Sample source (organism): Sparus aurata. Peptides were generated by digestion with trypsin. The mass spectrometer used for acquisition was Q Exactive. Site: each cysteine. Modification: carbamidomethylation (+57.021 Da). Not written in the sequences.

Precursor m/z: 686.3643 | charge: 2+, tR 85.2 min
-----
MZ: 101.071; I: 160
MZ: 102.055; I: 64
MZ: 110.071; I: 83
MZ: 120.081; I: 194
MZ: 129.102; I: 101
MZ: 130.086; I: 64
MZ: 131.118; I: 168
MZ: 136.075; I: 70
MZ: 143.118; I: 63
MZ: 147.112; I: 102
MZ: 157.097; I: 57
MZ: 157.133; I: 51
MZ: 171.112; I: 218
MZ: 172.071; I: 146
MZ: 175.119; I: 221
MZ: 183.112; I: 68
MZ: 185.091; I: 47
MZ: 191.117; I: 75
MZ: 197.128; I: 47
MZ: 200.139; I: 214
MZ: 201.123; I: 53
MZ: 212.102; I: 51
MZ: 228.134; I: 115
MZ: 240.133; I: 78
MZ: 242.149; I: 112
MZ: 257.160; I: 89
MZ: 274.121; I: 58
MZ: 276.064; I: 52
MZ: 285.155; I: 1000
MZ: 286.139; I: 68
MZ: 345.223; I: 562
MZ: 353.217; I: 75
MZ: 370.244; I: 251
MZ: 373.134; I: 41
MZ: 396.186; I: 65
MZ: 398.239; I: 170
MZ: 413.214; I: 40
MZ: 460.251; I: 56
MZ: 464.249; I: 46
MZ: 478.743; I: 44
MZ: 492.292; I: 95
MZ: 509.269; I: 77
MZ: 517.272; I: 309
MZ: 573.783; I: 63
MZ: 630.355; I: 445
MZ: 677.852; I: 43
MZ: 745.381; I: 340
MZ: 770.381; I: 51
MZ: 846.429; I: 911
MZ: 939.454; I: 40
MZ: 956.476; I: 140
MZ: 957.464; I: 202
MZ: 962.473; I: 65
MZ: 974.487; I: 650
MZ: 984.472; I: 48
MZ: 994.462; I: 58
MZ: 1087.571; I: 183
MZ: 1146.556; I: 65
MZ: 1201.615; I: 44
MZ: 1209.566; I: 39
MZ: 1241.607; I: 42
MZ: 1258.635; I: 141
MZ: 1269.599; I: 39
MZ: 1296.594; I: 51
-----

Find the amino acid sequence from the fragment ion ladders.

Precursor at m/z 686.3643 and 2+, hence neutral mass 1370.714 Da.

The y-ion series, read from the C-terminus, with a start of 19.018 (water plus a proton):
y1 175.119: +156.101 = R
y3 345.223: +170.104 = possibly A + V, or G + L/I
y4 460.251: +115.028 = D
y5 517.272: +57.021 = G
y6 630.355: +113.083 = L/I
y7 745.381: +115.026 = D
y8 846.429: +101.048 = T
y9 974.487: +128.058 = Q
y10 1087.571: +113.084 = L/I
y11 1201.615: +114.044 = N
y12 1258.635: +57.020 = G
MH+ exceeds the last y ion by 113.09, corresponding to L/I

b fragments, read from the N-terminus, starting with one proton (1.007):
b2 171.112: +170.105 = possibly A + V, or G + L/I
b3 285.155: +114.043 = N
b4 398.239: +113.084 = L/I

Together the steps give LGNLQTDLGD{170.104}R, with each open stretch written as its mass. L stands for leucine or isoleucine, which have the same mass.

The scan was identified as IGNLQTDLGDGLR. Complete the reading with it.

The gap of 170.104 is GL, calculated 170.106.
Total: 1370.715 Da calculated, 1370.714 Da from the precursor.

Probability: 0.99
Peak annotations: immonium Q 101.071, a2 143.118, b2 171.112, int GN 172.071, y1 175.119, int NL-CO 200.139, int NL 228.134, int LQ 242.149, a3 257.160, b3 285.155, int DLG 286.139, y3 345.223, a4 370.244, b4 398.239, int GNLQ 413.214, y4 460.251, y9-H2O++ 478.743, b5-NH3 509.269, y5 517.272, y6 630.355, p-NH3++ 677.852, y7 745.381, y8 846.429, y9-H2O 956.476, y9-NH3 957.464, y9 974.487, y10 1087.571, y11 1201.615, y12-NH3 1241.607, y12 1258.635
Apparently also in the isolation window: LCDEQLSSQSHYDFGLR, charge 3, m/z 685.65; its peaks: b2 274.121, y4 492.292, y6 770.381, y10 1209.566, y11 1296.594